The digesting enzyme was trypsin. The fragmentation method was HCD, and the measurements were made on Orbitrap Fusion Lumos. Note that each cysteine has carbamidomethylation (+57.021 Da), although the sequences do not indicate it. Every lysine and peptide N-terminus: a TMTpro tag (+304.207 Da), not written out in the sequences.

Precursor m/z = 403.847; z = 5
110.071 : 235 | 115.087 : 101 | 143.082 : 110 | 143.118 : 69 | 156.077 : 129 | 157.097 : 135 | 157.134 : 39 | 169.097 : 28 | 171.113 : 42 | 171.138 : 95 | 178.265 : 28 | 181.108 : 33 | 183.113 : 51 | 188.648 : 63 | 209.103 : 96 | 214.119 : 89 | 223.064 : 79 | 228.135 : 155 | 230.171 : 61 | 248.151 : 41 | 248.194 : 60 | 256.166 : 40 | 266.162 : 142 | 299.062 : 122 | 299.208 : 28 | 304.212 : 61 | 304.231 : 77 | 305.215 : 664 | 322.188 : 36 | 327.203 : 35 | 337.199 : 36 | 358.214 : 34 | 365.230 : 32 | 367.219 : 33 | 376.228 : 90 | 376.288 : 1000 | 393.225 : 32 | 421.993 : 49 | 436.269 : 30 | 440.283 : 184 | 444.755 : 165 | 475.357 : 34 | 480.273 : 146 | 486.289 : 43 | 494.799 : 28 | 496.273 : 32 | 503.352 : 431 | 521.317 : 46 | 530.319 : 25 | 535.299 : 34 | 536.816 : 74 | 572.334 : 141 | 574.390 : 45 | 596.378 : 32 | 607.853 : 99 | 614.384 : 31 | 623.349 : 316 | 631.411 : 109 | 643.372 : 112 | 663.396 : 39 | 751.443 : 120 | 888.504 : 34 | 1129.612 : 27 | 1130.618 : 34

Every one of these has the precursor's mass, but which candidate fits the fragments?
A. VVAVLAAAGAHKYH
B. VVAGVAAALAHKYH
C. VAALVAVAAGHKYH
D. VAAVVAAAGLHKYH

Choose B, VVAGVAAALAHKYH.

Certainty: confident, 99%
What each peak is: immonium H at 110.071 | int. AA-28 at 115.087 | int. AA at 143.082 | int. VA-28 at 143.118 | y1 at 156.077 | int. GV at 157.097 | int. VA at 171.113 | int. AH-28 at 181.108 | int. AH at 209.103 | int. AAA at 214.119 | int. VAG at 228.135 | int. AAL at 256.166 | whole tag at 305.215 | int. LAH at 322.188 | int. VAGV at 327.203 | y6^3 at 358.214 | y3^2 at 376.228 | a1 at 376.288 | int. ALAH at 393.225 | y4^2 at 444.755 | a2 at 475.357 | y5^2 at 480.273 | b2 at 503.352 | y6^2 at 536.816 | y7^2 at 572.334 | b3 at 574.390 | int. KY at 596.378 | y8^2 at 607.853 | b4 at 631.411 | y9^2 at 643.372 | y3 at 751.443 | y4 at 888.504